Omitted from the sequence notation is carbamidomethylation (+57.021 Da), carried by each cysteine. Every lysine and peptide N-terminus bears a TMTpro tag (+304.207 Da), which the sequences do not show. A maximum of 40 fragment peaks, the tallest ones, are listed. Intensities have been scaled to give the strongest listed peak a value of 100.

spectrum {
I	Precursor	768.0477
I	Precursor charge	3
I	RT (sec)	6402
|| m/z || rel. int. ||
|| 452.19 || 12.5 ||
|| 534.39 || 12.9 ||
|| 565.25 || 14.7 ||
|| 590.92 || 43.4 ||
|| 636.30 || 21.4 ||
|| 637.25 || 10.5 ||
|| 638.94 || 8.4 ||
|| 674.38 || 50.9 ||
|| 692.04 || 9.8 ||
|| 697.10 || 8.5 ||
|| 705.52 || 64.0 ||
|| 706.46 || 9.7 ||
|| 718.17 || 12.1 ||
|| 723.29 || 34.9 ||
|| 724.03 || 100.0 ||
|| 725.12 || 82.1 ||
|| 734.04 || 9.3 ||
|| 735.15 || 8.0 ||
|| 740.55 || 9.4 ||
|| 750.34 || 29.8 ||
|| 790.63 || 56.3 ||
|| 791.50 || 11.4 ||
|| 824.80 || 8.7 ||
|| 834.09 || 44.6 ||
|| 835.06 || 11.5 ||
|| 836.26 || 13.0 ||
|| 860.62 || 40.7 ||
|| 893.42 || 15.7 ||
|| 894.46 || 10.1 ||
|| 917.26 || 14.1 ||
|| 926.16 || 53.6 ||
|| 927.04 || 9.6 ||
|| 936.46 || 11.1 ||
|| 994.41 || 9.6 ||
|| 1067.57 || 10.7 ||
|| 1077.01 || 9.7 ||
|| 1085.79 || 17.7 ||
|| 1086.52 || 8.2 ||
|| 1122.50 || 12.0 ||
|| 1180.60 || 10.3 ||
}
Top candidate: IYPEEMIQTGISAIDGM[Oxidation]N 0.99
Modified residues: oxidation on M17
Precursor mass error: +0.8 ppm
From protein: V-type proton ATPase subunit B, brain isoform (ATP6V1B2, P21281)
Neutral mass: 2301.121 Da
Order taken from the database: I1-E5, D15-M17
Peak annotations: b9^2+ (705.52) | b11^2+ (790.63) | b14^2+ (926.16) | b12^2+ (834.09) | b7^2+ (590.92) | b13-18^2+ (860.62) | y7 (723.29) | y6 (636.30) | b17^2+ (1085.79) | y9 (893.42) | y5 (565.25) | y8 (836.26) | b6^2+ (534.39) | y4 (452.19) | y11 (1122.50) | b5 (936.46) | b6 (1067.57) | y6 M+1 (637.25) | b7 (1180.60) | y9 M+1 (894.46) | y10 (994.41) | b10^2+ (734.04)

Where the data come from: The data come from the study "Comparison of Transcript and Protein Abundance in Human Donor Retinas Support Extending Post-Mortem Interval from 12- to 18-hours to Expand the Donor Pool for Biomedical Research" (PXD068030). organism=Homo sapiens. Recorded for this sample: material: retina (macular punch inferior to fovea); mixed in multiplex: post-mortem interval 12 h and 18 h, 7 donors; fraction: high pH fraction 25% acetonitrile. Proteins were subjected to digestion with trypsin. Which instrument and fragmentation? Orbitrap Eclipse and CID. Fragment masses are of low resolution, good to about 0.5 m/z.